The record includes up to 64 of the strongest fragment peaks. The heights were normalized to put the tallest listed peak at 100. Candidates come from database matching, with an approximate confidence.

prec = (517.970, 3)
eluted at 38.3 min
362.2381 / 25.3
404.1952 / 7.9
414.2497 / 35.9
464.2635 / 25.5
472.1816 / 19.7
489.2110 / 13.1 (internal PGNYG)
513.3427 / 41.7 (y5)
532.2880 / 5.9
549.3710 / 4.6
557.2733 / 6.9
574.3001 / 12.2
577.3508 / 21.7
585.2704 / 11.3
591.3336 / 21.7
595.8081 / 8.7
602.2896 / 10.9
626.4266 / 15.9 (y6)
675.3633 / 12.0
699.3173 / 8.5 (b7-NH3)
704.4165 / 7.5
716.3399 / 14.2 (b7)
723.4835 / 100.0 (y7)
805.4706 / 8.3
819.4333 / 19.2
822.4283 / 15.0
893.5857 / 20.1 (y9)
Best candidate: NIPGNYGLPIVGPIK
Reliability: 0.90
Modifications: none
Calculated monoisotopic mass: 1550.8821 Da
Intensity explained: 43%
Cleavages seen: 5 of 14
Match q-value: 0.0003
Order not fixed by the main ion series: N1-Y6, V11-K15

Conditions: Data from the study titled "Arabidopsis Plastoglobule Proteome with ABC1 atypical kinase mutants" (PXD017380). The sample analysed here came from Arabidopsis thaliana. The sample: strain: Col-0; time: 2.5 weeks growth; medium: soil, 16 hour photoperiod. The sample was digested using trypsin. Instrument | Q Exactive.